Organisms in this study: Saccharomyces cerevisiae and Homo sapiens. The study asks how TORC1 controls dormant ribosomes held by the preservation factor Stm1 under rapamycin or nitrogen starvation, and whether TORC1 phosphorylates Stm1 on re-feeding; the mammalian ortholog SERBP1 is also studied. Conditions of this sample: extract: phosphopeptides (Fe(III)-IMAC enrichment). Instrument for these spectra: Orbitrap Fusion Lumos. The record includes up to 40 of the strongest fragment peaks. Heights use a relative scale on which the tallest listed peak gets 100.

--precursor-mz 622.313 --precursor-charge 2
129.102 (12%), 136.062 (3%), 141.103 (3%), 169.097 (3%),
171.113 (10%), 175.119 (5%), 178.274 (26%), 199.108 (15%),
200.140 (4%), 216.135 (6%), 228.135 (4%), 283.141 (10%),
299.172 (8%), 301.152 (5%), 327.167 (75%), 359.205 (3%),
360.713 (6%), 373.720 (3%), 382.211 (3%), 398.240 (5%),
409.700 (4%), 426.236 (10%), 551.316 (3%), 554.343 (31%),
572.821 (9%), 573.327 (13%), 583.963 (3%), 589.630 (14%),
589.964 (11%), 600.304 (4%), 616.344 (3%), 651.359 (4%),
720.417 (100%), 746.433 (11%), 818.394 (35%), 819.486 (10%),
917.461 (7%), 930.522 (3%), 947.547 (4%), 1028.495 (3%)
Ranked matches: unidentified